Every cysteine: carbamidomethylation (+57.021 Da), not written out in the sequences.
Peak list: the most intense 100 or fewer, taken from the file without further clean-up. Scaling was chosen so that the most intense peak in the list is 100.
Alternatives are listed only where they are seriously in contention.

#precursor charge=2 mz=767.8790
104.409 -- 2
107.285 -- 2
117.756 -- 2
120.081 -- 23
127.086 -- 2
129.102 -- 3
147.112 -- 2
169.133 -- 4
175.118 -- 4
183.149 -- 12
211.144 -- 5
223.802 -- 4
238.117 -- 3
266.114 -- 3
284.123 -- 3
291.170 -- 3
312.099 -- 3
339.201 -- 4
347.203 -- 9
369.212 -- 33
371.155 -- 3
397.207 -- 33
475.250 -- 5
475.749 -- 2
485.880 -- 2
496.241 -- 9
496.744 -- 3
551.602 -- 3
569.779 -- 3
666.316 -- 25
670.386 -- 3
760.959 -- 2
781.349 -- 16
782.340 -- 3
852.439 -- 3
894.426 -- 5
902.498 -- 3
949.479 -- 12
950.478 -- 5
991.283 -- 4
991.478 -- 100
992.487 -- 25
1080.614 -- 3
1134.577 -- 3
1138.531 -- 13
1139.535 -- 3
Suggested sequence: [-17.0265]-QTALFPIDFGDATR (0.99)
PTMs: cyclisation to pyroglutamate on the N-terminus
Elemental formula: C70H103N17O22
Error: -1.9 ppm
Share of listed intensity explained: 78%
Backbone bonds with an ion: 8 of 13
Protein: RhoGEF domain-containing protein (xacC, Q54ND2)
Taxon: Dictyostelium discoideum
Precursor neutral mass: 1533.743 Da
Order not fixed by the main ion series: Q1-A3, F9-D11, A12-T13
Assignments:
* 120.081 = imm(F)
* 175.118 = y1
* 183.149 = int PI-CO
* 211.144 = int PI
* 266.114 = b3-H2O
* 284.123 = b3
* 347.203 = y3
* 369.212 = a4
* 397.207 = b4
* 496.241 = y9²⁺
* 496.744 = y9²⁺ isotope
* 569.779 = y10²⁺
* 666.316 = y6
* 781.349 = y7
* 894.426 = y8
* 991.478 = y9
* 992.487 = y9 isotope
* 1138.531 = y10
* 1139.535 = y10 isotope

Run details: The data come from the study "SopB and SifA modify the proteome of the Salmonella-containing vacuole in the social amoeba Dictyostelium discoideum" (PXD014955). Species in the dataset: Dictyostelium discoideum and Salmonella enterica subsp. enterica serovar Typhimurium str. 14028S. Proteins were cut into peptides with trypsin. Spectra from Q Exactive, fragmentation method HCD.